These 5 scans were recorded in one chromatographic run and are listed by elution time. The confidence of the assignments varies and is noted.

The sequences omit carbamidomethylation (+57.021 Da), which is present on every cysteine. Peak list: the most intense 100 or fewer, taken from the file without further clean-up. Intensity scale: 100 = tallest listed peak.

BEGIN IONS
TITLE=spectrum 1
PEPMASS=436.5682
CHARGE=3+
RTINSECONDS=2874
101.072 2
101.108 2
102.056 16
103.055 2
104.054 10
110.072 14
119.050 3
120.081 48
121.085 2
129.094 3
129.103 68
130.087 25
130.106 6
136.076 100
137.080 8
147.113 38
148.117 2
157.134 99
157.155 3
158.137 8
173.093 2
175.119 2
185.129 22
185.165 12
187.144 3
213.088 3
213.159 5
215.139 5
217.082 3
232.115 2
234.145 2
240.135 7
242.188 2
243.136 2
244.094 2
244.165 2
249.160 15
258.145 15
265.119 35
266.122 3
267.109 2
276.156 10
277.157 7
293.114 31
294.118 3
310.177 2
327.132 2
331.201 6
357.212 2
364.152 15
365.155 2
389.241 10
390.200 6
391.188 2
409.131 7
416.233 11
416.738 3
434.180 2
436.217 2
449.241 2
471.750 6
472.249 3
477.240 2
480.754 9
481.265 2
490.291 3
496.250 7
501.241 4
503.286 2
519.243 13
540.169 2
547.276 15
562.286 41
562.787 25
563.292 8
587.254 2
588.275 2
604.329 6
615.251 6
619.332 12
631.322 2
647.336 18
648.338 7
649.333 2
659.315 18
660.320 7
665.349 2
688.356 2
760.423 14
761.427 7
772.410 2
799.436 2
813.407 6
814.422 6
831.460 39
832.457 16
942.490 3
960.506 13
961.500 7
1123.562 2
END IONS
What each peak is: y1 +K (147.113) | y2 +E (276.156) | y3 +N (390.200) | y4 +E (519.243) | y5 +K (647.336) | y6 +L (760.423) | y7 +A (831.460) | y7^2 (416.233) | y8 +E (960.506) | y8^2 (480.754) | y9 +Y (1123.562) | y9^2 (562.286) | b2 +AL (185.129) | b4 +YE (477.240) | y1-H2O (129.103) | y1-NH3 (130.087) | y2-H2O (258.145) | y8-H2O (942.490) | y8-H2O^2 (471.750) | a2 (157.134) | a4 (449.241) | int LK (242.188) | int EN (244.094) | int LY-CO (249.160) | int YE-CO (265.119) | int LY (277.157) | int YE (293.114) | int YEA (364.152) | immonium K (101.108) | immonium E (102.056) | immonium Y (136.076) | y1-H2O isotope (130.106) | immonium Y isotope (137.080) | y1 isotope (148.117) | a2 isotope (158.137) | int YE-CO isotope (266.122) | int YE isotope (294.118) | int YEA isotope (365.155) | y7^2 isotope (416.738) | y8-H2O^2 isotope (472.249) | y9^2 isotope (562.787) | y9^2 2nd isotope (563.292) | y5 isotope (648.338) | y6 isotope (761.427) | y7 isotope (832.457)
Possible peptides:
1. ALYEALKENEK, probability 99%
Mods: none
Formula: C58H94N14O20
Monoisotopic mass: 1306.6769 Da
Share of listed intensity explained: 73%

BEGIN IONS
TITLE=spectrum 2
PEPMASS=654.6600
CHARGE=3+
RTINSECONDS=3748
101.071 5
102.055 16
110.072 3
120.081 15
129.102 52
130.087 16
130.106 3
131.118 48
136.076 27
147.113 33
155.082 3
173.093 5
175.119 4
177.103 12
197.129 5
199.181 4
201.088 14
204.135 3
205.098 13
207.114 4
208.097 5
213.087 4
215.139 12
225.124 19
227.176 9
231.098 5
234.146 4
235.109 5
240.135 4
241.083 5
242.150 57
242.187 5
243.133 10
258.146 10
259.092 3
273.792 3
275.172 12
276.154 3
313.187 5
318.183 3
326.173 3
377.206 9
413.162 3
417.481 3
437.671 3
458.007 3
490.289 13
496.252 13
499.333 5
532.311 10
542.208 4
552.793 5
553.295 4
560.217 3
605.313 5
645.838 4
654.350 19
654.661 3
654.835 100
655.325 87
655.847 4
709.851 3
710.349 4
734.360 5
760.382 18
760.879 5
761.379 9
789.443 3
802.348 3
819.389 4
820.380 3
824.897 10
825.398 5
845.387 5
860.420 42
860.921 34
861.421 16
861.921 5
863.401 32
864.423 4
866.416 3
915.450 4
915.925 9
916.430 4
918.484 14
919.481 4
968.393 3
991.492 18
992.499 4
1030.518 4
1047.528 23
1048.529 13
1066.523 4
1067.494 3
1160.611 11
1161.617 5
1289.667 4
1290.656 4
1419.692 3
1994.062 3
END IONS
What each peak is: y1 +K (147.113) | y2 +Q (275.172) | y5 +SGL (532.311) | y7 +EK (789.443) | y8 +E (918.484) | y9 +E (1047.528) | y10 +L (1160.611) | y11 +E (1289.667) | y12^2 +E (709.851) | y13^2 +T (760.382) | y14^2 +E (824.897) | y15^2 +A (860.420) | b2 +LQ (242.150) | b3 +A (313.187) | y1-H2O (129.102) | y1-NH3 (130.087) | y2-NH3 (258.146) | y9-NH3 (1030.518) | y16-H2O^2 (915.450) | y16-NH3^2 (915.925) | b2-NH3 (225.124) | immonium Q (101.071) | immonium E (102.055) | y1-H2O isotope (130.106) | y12^2 isotope (710.349) | y13^2 isotope (760.879) | y13^2 2nd isotope (761.379) | y14^2 isotope (825.398) | y15^2 isotope (860.921) | y15^2 2nd isotope (861.421) | y15^2 3rd isotope (861.921) | y16-NH3^2 isotope (916.430) | y8 isotope (919.481) | y9 isotope (1048.529) | y10 isotope (1161.617)
Possible peptides:
1. LQAETEELEEEKSGLQK with an M+1 precursor, probability 85%
2. something unlisted, probability 15%
Mods: none
Formula: C82H137N21O34
Monoisotopic mass: 1959.9637 Da
Share of listed intensity explained: 43%

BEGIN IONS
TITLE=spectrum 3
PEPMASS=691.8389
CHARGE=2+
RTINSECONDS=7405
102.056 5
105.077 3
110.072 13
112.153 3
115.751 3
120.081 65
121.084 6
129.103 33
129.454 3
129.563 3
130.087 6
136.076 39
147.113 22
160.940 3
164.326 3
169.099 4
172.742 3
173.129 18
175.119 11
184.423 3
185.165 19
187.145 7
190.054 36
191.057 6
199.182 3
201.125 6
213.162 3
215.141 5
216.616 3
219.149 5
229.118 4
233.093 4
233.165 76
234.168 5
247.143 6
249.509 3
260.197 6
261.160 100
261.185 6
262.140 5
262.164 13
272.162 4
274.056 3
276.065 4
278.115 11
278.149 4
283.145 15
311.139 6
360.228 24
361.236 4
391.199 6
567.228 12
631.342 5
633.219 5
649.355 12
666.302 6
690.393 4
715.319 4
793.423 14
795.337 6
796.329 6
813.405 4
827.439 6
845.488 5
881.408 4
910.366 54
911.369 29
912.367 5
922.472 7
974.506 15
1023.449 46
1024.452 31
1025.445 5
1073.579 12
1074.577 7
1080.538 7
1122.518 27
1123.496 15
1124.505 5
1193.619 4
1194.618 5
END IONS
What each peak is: y1 +K (147.113) | y4 +CEM (567.228) | y5 +V (666.302) | y6 +E (795.337) | y7 +N[Deamidated] (910.366) | y8 +I (1023.449) | y9 +V (1122.518) | b2 +LF (261.160) | b3 +V (360.228) | y1-H2O (129.103) | y1-NH3 (130.087) | a2 (233.165) | int VI-CO (185.165) | int IN[Deamidated]-CO (201.125) | int VI (213.162) | int FV-CO (219.149) | int IN[Deamidated] (229.118) | int FV (247.143) | immonium E (102.056) | immonium F (120.081) | immonium F isotope (121.084) | a2 isotope (234.168) | b2 isotope (262.164) | y7 isotope (911.369) | y7 2nd isotope (912.367) | y8 isotope (1024.452)
Possible peptides:
1. LFVIN[Deamidated]EVCEMK, probability 99%
Mods: deamidation on N5
Formula: C61H99N13O19S2
Monoisotopic mass: 1381.6622 Da
Share of listed intensity explained: 61%

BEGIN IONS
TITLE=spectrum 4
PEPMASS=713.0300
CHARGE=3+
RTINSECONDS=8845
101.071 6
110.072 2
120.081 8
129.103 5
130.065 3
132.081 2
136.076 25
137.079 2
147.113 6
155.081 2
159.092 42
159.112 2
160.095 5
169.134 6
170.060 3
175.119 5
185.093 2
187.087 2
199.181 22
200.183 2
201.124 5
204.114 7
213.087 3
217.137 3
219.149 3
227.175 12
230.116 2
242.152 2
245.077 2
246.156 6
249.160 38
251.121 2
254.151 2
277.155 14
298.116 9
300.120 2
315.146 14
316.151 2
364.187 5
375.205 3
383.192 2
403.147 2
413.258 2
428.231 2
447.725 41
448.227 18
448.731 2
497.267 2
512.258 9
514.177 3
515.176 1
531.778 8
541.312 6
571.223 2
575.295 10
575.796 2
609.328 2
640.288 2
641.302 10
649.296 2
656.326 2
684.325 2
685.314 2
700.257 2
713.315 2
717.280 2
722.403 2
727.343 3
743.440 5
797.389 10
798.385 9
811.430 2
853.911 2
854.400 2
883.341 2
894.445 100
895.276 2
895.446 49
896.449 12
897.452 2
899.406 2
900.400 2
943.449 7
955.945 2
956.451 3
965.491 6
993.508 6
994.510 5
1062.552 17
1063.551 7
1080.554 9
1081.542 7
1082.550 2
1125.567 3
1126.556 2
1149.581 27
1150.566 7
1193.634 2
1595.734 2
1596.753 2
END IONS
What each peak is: y1 +R (175.119) | y2 +A (246.156) | y3 +E (375.205) | y4 +H (512.258) | y5 +E (641.302) | y7 +GV (797.389) | y8 +P (894.445) | y8^2 (447.725) | y9 +V (993.508) | y9^2 (497.267) | y10 +S (1080.554) | y11 +L (1193.634) | b2 +IL (227.175) | b3 +W (413.258) | b4 +Q (541.312) | b8 (943.449) | y10-H2O (1062.552) | y10-H2O^2 (531.778) | y16-NH3^2 (853.911) | b10-H2O (1125.567) | b10-NH3 (1126.556) | a2 (199.181) | int PG (155.081) | int LS (201.124) | int ED (245.077) | int VPG (254.151) | int WQ (315.146) | int DLS (316.151) | int PGVE (383.192) | int GTED (403.147) | int LWQ (428.231) | int PGVEHE (649.296) | immonium Q (101.071) | immonium H (110.072) | immonium W (159.092) | immonium W isotope (160.095) | a2 isotope (200.183) | y8^2 isotope (448.227) | y8^2 2nd isotope (448.731) | y8 isotope (895.446) | y8 2nd isotope (896.449) | y8 3rd isotope (897.452) | y9 isotope (994.510) | y10-H2O isotope (1063.551)
Possible peptides:
1. ILWQGTEDLSVPGVEHEAR with an M+1 precursor, probability 90%
Mods: none
Formula: C94H146N26O31
Monoisotopic mass: 2135.0647 Da
Share of listed intensity explained: 63%

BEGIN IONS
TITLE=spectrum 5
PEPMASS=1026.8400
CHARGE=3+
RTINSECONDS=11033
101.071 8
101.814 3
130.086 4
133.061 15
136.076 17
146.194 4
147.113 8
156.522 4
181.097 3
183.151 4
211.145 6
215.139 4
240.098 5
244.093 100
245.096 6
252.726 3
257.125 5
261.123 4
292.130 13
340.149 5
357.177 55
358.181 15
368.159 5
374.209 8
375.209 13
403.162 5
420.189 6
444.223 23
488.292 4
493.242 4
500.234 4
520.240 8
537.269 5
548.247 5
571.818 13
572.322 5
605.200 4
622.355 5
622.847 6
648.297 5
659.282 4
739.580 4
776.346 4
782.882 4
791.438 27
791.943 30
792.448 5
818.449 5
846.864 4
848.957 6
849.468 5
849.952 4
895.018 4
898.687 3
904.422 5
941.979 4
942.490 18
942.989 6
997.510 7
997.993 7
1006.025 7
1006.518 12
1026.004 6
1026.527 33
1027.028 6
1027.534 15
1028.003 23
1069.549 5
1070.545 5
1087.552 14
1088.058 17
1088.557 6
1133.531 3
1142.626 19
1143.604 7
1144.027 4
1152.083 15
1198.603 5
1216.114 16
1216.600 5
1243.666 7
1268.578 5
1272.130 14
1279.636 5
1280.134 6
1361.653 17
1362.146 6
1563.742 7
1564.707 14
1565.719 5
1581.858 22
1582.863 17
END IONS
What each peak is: y1 +K (147.113) | y7 (818.449) | y10 +PAR (1142.626) | y10^2 (571.818) | y11 +T (1243.666) | y11^2 (622.355) | y14 +PQL (1581.858) | y14^2 (791.438) | y15^2 +D (848.957) | y16^2 +W (941.979) | y17^2 +Q (1006.025) | y18^2 +Y (1087.552) | y19^2 +Q[Deamidated] (1152.083) | y20^2 +Q (1216.114) | y22^2 +YQ (1361.653) | b2 +DQ (244.093) | b3 +L (357.177) | b4 +Y (520.240) | b5 +Q (648.297) | b6 +Q (776.346) | y1-NH3 (130.086) | y17-NH3^2 (997.510) | b3-NH3 (340.149) | int LT (215.139) | int QQ (257.125) | int YQ (292.130) | int YQQ (420.189) | immonium Q (101.071) | immonium Y (136.076) | b2 isotope (245.096) | b3 isotope (358.181) | y10^2 isotope (572.322) | y14^2 isotope (791.943) | y14^2 2nd isotope (792.448) | y17^2 isotope (1006.518) | y18^2 isotope (1088.058) | y18^2 2nd isotope (1088.557) | y22^2 isotope (1362.146) | y14 isotope (1582.863)
Possible peptides:
1. DQLYQQQ[Deamidated]YQWDPQLTPARPQGLFEK, probability 75%
2. DQLYQQQYQ[Deamidated]WDPQLTPARPQGLFEK, probability 15%
3. DQLYQQQYQWDPQLTPARPQGLFEK with an M+1 precursor, probability 5%

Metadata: Origin (species): Homo sapiens. Sample details: material: cell line. The proteins had been digested by trypsin. Ions fragmented via HCD.